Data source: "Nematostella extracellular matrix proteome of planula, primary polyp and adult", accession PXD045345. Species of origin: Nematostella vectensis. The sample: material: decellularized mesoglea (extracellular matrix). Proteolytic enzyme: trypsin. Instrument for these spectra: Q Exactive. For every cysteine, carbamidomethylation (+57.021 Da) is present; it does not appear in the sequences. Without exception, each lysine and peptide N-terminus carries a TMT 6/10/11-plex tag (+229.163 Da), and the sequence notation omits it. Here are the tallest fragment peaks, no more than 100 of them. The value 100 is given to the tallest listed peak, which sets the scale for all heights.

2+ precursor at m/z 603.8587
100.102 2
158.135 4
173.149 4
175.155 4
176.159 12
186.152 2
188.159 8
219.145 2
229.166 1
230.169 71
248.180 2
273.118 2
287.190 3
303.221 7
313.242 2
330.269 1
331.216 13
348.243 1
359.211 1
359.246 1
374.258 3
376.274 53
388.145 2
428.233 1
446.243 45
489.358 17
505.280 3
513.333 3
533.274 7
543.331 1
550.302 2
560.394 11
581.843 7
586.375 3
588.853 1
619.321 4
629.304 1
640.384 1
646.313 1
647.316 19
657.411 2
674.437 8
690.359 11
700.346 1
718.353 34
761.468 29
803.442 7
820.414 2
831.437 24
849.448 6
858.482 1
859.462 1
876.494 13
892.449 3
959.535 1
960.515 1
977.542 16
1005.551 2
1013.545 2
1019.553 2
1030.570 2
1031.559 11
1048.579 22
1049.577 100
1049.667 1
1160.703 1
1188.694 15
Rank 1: TDSNAIK [confident, 99%]
PTMs: only the fixed ones
Mass error: +0.6 ppm
Intensity explained: 60%
Backbone bonds with an ion: 6 of 6
Explained peaks: [(230.169, "tag ion"), (376.274, "y1"), (446.243, "b2"), (718.353, "b5"), (761.468, "y5"), (831.437, "b6"), (647.316, "b4"), (489.358, "y2"), (331.216, "b1"), (876.494, "y6"), (560.394, "y3"), (690.359, "a5"), (674.437, "y4"), (303.221, "a1"), (533.274, "b3"), (803.442, "a6"), (619.321, "a4"), (505.280, "a3"), (657.411, "y4-NH3"), (388.145, "DSNA internal"), (273.118, "SNA internal"), (629.304, "b4-H2O"), (700.346, "b5-H2O"), (428.233, "b2-H2O"), (858.482, "y6-H2O"), (859.462, "y6-NH3"), (359.246, "y1-NH3")]